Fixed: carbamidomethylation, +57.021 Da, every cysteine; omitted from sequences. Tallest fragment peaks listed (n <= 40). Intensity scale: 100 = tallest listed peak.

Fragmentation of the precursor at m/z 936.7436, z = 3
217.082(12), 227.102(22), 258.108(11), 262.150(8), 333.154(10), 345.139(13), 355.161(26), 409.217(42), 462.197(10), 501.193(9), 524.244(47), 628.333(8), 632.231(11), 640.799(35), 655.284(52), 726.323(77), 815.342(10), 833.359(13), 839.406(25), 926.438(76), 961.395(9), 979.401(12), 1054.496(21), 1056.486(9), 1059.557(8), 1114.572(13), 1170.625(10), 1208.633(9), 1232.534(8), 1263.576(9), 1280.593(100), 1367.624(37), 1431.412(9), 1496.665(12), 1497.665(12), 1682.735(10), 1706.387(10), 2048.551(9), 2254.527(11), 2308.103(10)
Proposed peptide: SEQSSMSIEFGQESPEQSLAMDFSR as its M+1 isotope (highly likely, 90%)
Formula: C116H179N31O46S2 | Theoretical neutral mass: 2806.2062 Da | Protein match: Microtubule-associated protein 1B (MAP1B, P46821) | Precursor neutral mass: 2807.209 Da (M+1 peak) | Residues whose order the peaks leave open: S1-E2, S4-E9, F10-Q12, P15-E16, S24-R25
Assignments: y2 at 262.150; y3 at 409.217; y4 at 524.244; y5 at 655.284; y6 at 726.323; y7 at 839.406; y8 at 926.438; y9 at 1054.496; y11 at 1280.593; y11 2+ at 640.799; y12 at 1367.624; y13 at 1496.665; b2 at 217.082; b3 at 345.139; b9 at 979.401; b5-H2O at 501.193; b6-H2O at 632.231; b9-H2O at 961.395; int. PE at 227.102; int. EQ at 258.108; int. FGQ at 333.154; int. PEQ at 355.161; int. EFGQ at 462.197; y13 isotope at 1497.665

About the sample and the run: Sample species: Homo sapiens. Conditions of this sample: strain: A549; material: cells; treatment: TNF-alpha; extract: FLAG-TNF receptor complex pull-down, in-gel digestion; method: SILAC labelling; fraction: 1. The peptides come from proteins digested with trypsin. Fragmentation was carried out by HCD.